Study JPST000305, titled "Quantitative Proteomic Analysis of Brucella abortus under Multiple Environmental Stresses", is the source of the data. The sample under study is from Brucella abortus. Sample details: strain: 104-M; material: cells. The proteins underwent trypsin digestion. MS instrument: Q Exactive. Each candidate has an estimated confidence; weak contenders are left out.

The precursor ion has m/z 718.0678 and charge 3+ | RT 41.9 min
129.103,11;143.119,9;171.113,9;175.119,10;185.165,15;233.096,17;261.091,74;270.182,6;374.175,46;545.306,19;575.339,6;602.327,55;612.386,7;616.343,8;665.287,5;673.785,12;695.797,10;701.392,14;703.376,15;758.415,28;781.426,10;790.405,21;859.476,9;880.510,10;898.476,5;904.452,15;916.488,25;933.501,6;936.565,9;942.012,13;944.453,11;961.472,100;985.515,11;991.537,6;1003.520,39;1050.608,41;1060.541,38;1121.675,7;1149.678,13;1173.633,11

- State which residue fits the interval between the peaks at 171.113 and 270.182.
  The step is 99.069; valine (V) has residue mass 99.068 and matches it.

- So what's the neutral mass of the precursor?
  Subtract 1.00728 from the m/z and multiply the result by 3: 2151.182 Da.

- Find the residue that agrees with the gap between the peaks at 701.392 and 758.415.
  The spacing of 57.023 matches glycine (G), whose residue mass is 57.021.

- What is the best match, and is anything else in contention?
  GLVSVRPVAGNVSGTGVGPTTAR
Assignment confidence: 0.99

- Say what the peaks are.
  602.327 [y6]; 1050.608 [b11]; 1003.520 [y11]; 758.415 [y8]; 916.488 [y10]; 545.306 [y5]; 701.392 [y7]; 942.012 [y20^2+]; 1149.678 [b12]; 985.515 [y11-H2O]; 175.119 [y1]; 936.565 [b10]; 143.119 [a2]; 171.113 [b2]; 1121.675 [a12]; 612.386 [b6]; 991.537 [y21^2+]; 270.182 [b3]; 575.339 [b12^2+]; 933.501 [y20-NH3^2+]

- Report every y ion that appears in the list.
  y1, y5, y6, y7, y8, y10, y11, y20 and y21.

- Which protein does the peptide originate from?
  Phage-related protein (BruAb1_1862, Q57B10), residues 360 to 382.